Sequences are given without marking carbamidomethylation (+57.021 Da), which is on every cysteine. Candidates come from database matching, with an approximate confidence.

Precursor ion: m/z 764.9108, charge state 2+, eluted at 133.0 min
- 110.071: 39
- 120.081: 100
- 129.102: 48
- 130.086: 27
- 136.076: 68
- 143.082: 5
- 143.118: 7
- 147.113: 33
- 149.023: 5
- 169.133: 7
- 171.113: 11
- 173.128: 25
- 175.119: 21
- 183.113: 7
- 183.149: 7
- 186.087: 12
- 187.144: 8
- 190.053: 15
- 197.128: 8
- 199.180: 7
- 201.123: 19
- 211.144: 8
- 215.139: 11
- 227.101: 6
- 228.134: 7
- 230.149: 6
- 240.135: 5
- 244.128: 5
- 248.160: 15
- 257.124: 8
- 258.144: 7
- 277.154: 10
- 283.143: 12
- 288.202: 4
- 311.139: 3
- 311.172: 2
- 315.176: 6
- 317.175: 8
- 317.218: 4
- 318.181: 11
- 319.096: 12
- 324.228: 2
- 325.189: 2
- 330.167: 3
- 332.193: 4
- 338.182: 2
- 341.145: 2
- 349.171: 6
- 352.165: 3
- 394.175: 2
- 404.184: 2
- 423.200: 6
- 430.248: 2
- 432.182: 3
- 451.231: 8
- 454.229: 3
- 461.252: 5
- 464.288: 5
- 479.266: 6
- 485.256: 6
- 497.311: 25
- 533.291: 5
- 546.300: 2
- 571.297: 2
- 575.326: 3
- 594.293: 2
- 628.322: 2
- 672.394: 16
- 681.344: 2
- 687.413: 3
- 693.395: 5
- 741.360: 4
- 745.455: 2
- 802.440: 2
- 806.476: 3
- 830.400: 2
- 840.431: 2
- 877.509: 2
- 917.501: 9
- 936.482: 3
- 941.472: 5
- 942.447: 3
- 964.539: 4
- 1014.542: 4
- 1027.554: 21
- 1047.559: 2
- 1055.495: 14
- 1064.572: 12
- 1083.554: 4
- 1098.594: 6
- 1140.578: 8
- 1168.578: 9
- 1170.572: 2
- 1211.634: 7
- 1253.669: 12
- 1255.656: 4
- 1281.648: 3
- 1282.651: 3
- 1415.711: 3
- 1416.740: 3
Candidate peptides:
- IGFFFGDRDLITK (0.99)
Modified residues: none | Chemical formula: C73H109N17O19 | Calculated mass: 1527.8086 Da | Precursor error: -1.0 ppm | Matched intensity: 37% | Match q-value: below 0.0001 | Source protein: 26S proteasome non-ATPase regulatory subunit 6 (G4VGE8) | Residues: 149-161 | Observed mass: 1527.807 Da | Order not fixed by the main ion series: I1-G2, G6-D7, R8-D9
Assignments: 120.081 immonium F, 129.102 y(1)-H2O, 130.086 y(1)-NH3, 143.118 a(2), 147.113 y(1), 171.113 b(2), 230.149 y(2)-H2O, 248.160 y(2), 318.181 b(3), 352.165 int(GFF), 745.455 y(6), 917.501 y(8), 1055.495 b(9), 1064.572 y(9), 1140.578 a(10), 1168.578 b(10), 1211.634 y(10), 1253.669 a(11), 1281.648 b(11), 1282.651 b(11) isotope

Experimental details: This sample is of Schistosoma mansoni origin. Recorded for this sample: material: male head; time: adult, 45 days after mouse infection; sex: male. Proteins were proteolysed with trypsin.